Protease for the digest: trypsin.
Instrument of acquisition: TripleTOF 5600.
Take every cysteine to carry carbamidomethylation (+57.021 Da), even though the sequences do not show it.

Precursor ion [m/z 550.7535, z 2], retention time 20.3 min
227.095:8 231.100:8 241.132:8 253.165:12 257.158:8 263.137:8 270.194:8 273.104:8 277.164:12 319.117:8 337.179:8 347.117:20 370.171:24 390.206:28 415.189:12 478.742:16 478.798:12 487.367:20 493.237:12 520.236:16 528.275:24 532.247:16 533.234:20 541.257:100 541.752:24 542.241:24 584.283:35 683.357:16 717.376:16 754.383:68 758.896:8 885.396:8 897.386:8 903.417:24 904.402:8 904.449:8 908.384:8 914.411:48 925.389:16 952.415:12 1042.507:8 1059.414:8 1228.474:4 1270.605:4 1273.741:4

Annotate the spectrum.
y3: 390.206
y5: 584.283
y6: 683.357
y7: 754.383
y8: 914.411
b2: 347.117
y8-NH3: 897.386
a2: 319.117
precursor-H2O++: 541.752
precursor-NH3++: 542.241

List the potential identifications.
WCAVGHNEK (confident, 99%)

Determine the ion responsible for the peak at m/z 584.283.
m/z 584.283 is y5: the last 5 residues (GHNEK), charge 1+.